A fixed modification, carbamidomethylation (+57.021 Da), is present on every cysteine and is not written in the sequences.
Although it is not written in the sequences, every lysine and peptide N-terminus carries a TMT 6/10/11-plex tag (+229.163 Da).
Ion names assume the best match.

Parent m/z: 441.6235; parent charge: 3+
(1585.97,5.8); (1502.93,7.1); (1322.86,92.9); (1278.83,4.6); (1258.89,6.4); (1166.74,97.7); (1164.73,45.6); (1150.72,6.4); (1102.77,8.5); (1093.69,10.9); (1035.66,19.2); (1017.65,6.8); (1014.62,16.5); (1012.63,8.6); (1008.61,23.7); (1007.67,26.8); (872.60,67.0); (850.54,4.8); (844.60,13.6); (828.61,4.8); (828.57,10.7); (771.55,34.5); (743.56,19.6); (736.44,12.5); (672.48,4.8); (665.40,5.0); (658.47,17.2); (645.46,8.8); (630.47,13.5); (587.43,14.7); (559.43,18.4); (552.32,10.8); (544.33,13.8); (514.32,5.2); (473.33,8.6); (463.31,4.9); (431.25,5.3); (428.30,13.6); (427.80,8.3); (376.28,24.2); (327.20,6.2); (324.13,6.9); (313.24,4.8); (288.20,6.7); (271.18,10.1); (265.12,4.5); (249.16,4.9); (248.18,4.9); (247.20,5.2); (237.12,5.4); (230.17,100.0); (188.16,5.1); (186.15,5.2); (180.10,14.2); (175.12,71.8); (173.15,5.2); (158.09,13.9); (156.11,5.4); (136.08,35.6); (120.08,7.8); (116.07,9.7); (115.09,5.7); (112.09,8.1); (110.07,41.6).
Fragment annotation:
112.09: Imm-R-NH3
136.08: Imm-Y
158.09: y1-NH3
175.12: y1
230.17: tag ion
271.18: y2-NH3
288.20: y2
427.80: b4-H2O^2+
552.32: y4
559.43: a1
587.43: b1
630.47: a2
658.47: b2
665.40: y5
736.44: y6
743.56: a3
771.55: b3
844.60: a4
872.60: b4
1007.67: a5
1017.65: b5-H2O
1035.66: b5
1322.86: parent
What it could be: {"KAITYIR": "very high"}
Mods: only the fixed ones; Chemical formula: C56[13C]8H109N13[15N]2O14; Calculated monoisotopic mass: 1321.8488 Da; Mass error: -0.1 ppm; Share of listed intensity explained: 56%; Bond coverage: 6 of 6; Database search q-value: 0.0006; Protein: Geranylgeranyl transferase type-1 subunit beta (PGGT1B, P53609); Residues: 195-201; Taxon: Homo sapiens; Measured neutral mass: 1321.849 Da; Residues the ladder does not order: none

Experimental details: The sample derives from Homo sapiens. Conditions of this sample: strain: iPSC line with NKX2-1 GFP and SFTPC tdTomato reporters; material: iPSC-derived alveolar epithelial type 2 cells; genotype: doxycycline-inducible KRAS G12D in AAVS1; extract: whole proteome; tmt mix: doxycycline vs vehicle. The proteins had been digested by trypsin. The instrument used was Q Exactive HF-X. Peaks come from MaxQuant's processed lists, in which most multiply charged fragments are given as 1+.